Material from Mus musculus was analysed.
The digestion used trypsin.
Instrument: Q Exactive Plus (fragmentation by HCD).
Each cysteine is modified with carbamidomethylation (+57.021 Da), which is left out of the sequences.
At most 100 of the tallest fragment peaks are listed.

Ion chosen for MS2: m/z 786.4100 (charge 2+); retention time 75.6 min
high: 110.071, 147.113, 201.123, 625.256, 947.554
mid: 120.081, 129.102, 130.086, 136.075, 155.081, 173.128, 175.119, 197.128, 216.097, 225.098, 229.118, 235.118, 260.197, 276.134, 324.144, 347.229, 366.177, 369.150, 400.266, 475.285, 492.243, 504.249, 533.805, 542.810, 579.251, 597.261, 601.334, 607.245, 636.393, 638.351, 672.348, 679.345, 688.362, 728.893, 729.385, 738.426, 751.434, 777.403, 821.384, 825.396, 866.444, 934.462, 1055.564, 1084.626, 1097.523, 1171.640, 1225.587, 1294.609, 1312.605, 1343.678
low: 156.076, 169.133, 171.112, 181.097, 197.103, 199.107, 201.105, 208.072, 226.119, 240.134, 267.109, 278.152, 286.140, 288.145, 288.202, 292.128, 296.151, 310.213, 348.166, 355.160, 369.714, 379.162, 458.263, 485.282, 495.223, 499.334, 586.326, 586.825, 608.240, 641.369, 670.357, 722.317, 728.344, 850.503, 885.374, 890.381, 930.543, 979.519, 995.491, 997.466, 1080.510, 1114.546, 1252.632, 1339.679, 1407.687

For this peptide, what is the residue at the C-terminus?
It is lysine (K).

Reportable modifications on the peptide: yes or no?
No modification to report.

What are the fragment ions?
y1 +K (147.113); y2 +L (260.197); y3 +S (347.229); y4 +Q (475.285); y5 +Y (638.351); y6 +L (751.434); y7 +V (850.503); y8 +P (947.554); y9++ +H (542.810); y10 +S (1171.640); y10++ (586.326); y12++ +GD (672.348); y13++ +L (728.893); b2 +DL (229.118); b3 +G (286.140); b6 +DSH (625.256); b7 +P (722.317); b8 +V (821.384); b9 +L (934.462); b10 +Y (1097.523); b11 +Q (1225.587); b12 +S (1312.605); y1-H2O (129.102); y1-NH3 (130.086); y4-NH3 (458.263); y9-H2O++ (533.805); b6-H2O (607.245); b12-H2O (1294.609); b13-H2O (1407.687); a2 (201.123); a6 (597.261); parent-H2O++ (777.403); int(PV-CO) (169.133); int(LG) (171.112); int(SH-CO) (197.103); int(PV) (197.128); int(QS) (216.097); int(SH) (225.098); int(HP) (235.118); int(YQ) (292.128); int(PVL) (310.213); int(YQS) (379.162); int(LYQS) (492.243); int(PVLYQ) (601.334); int(PVLYQS) (688.362); Imm-H (110.071); Imm-Y (136.075); y10++ isotope (586.825)

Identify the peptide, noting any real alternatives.
DLGDSHPVLYQSLK, probability 99%

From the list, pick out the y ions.
y1, y2, y3, y4, y5, y6, y7, y8, y9, y10, y12 and y13.

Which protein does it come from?
Ubiquitin-protein ligase E3A (Ube3a, O08759), residues 645 to 658.